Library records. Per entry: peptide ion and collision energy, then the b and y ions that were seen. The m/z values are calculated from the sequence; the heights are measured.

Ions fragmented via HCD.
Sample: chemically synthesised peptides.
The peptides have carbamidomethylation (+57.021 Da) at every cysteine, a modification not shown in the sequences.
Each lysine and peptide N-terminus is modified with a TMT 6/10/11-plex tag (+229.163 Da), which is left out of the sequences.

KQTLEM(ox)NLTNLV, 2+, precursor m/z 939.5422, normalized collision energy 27
  231.170/3 <y2>
  345.213/2 <y3>
  446.261/2 <y4>
  587.428/4 <b1>
  603.352/3 <b6^2>
  660.373/17 <b7^2>
  715.487/3 <b2>
  716.915/43 <b8^2>
  767.439/43 <b9^2>
  820.423/1 <y7>
  824.461/91 <b10^2>
  881.003/100 <b11^2>
  929.618/5 <b4>
  1058.661/7 <b5>
  1205.696/3 <b6>
  1319.739/2 <b7>
  1432.823/4 <b8>
  1533.871/2 <b9>

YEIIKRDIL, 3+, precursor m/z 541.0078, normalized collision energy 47
  132.102/10 <y1>
  245.186/3 <y2>
  393.234/41 <b1>
  437.290/5 <y5^2>
  493.832/5 <y6^2>
  516.314/6 <y4>
  522.276/100 <b2>
  550.374/5 <y7^2>
  553.355/15 <b5^2>
  614.895/4 <y8^2>
  631.405/1 <b6^2>
  635.360/42 <b3>
  748.444/12 <b4>
  873.572/2 <y5>
  986.656/2 <y6>
  1099.740/1 <y7>

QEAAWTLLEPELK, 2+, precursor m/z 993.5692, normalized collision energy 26
  358.229/13 <b1>
  376.276/25 <y1>
  487.271/21 <b2>
  489.360/19 <y2>
  558.308/20 <b3>
  618.402/1 <y3>
  629.346/32 <b4>
  715.455/100 <y4>
  815.425/25 <b5>
  844.498/33 <y5>
  916.473/19 <b6>
  957.582/23 <y6>
  1029.557/17 <b7>
  1070.666/10 <y7>
  1142.641/18 <b8>
  1171.714/14 <y8>
  1271.683/30 <b9>
  1428.830/4 <y10>
  1497.779/2 <b11>
  1499.867/3 <y11>

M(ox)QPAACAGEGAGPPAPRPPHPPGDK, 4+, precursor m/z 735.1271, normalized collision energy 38
  323.192/57 <y4^2>
  371.718/100 <y5^2>
  376.276/69 <y1>
  377.206/13 <b1>
  491.303/8 <y2>
  498.951/9 <y12^3>
  505.264/49 <b2>
  531.302/9 <y13^3>
  537.301/14 <y8^2>
  548.324/21 <y3>
  645.377/71 <y4>
  663.878/20 <y10^2>
  673.354/41 <b4>
  699.396/10 <y11^2>
  742.430/58 <y5>
  744.391/68 <b5>
  747.923/80 <y12^2>
  796.449/74 <y13^2>
  824.960/56 <y14^2>
  860.478/14 <y15^2>
  879.489/7 <y6>
  888.989/38 <y16^2>
  904.422/22 <b6>
  975.459/19 <b7>
  982.021/12 <y18^2>
  1032.480/8 <b8>
  1073.594/7 <y8>
  1097.555/10 <y20^2>

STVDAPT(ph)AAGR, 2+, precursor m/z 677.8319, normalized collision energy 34
  175.119/12 <y1>
  232.140/4 <y2>
  303.178/6 <y3>
  317.202/10 <b1>
  374.215/22 <y4>
  418.250/8 <b2>
  517.318/9 <b3>
  632.345/100 <b4>
  703.382/21 <b5>
  723.319/5 <y7>
  800.435/1 <b6>

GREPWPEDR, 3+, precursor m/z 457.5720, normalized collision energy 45
  175.119/100 <y1>
  222.150/32 <b2^2>
  258.624/2 <y4^2>
  286.671/4 <b3^2>
  287.192/12 <b1>
  290.146/35 <y2>
  335.198/6 <b4^2>
  419.188/8 <y3>
  428.237/6 <b5^2>
  443.293/3 <b2>
  516.241/39 <y4>
  572.335/1 <b3>
  598.799/2 <b8^2>
  702.321/8 <y5>
  799.373/11 <y6>
  928.416/2 <y7>